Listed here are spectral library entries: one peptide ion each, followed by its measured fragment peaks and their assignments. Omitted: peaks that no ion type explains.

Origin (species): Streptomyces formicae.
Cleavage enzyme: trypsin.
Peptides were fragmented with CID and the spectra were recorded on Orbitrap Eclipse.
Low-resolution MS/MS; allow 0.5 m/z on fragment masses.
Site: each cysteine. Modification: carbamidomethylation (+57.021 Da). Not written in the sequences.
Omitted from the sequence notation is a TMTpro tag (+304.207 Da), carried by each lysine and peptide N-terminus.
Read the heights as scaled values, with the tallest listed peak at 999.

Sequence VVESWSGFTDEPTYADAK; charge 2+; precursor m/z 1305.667
404.28 123 b1
451.33 123 y1
503.38 154 b2
522.42 463 y2
523.47 95 y2 isotope
632.44 294 b3
637.41 184 y3
708.54 141 y4
719.51 143 b4
871.50 122 y5
905.50 142 b5
992.49 172 b6
1051.56 126 y7-H2O
1069.64 913 y7
1180.67 268 y8-H2O
1196.62 235 b8
1198.65 706 y8
1412.69 408 b10
1414.77 999 y10
1415.77 458 y10 isotope
1541.74 383 b11
1618.71 109 y12
1705.90 128 y13
Estimated confidence: 99%